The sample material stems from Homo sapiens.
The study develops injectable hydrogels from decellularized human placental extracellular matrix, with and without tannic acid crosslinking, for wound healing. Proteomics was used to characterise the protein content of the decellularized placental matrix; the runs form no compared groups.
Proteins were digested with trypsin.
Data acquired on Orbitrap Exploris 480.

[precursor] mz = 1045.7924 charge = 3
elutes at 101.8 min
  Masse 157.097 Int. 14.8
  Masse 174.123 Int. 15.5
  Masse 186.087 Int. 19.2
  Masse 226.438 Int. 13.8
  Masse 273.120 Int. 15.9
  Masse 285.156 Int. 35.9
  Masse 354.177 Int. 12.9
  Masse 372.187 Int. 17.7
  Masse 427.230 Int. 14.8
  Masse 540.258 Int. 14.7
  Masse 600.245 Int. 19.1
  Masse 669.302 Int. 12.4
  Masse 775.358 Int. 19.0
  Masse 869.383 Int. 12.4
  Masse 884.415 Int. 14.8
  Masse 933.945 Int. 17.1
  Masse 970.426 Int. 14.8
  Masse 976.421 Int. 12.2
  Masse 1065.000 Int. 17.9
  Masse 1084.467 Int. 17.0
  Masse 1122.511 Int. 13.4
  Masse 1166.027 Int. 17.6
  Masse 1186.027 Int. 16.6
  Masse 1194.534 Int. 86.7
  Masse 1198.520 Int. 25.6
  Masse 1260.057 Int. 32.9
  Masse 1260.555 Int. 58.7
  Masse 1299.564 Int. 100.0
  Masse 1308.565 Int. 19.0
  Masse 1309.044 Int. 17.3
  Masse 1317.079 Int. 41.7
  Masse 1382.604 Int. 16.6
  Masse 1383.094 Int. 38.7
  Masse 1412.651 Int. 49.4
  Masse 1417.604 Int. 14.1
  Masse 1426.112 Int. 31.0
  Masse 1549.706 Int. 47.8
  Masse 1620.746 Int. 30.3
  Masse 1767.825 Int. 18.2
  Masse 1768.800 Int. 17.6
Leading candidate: VGQSMNMGSDFDVFAHITNNTAEEYVCR, very strong
Mods: none
Formula: C132H199N37O46S3
Calculated monoisotopic mass: 3134.3532 Da
Precursor error: +0.7 ppm
Share of listed intensity explained: 91%
From protein: Protein-glutamine gamma-glutamyltransferase 2 (TGM2, P21980)
Ions assigned:
1299.56  y11
1194.53  y21^2
1260.56  y22^2 iso1
1412.65  y12
1549.71  y13
1317.08  y23^2
1383.09  y24^2 iso1
285.16  b3
1260.06  y22^2
1426.11  y25^2
1620.75  y14
1198.52  y10
186.09  internal-GQ
600.25  b6-17
775.36  y13^2
1308.57  y23-17^2
1767.83  y15
1065.00  y18^2
372.19  b4
1166.03  y20^2
933.95  y16^2
1084.47  y9
1186.03  y21-17^2
1382.60  y24^2
273.12  internal-GQS
157.10  b2
884.42  y15^2
970.43  y8
540.26  y4
1417.60  y25-17^2
1122.51  y19^2
354.18  b4-18
869.38  y7
669.30  y5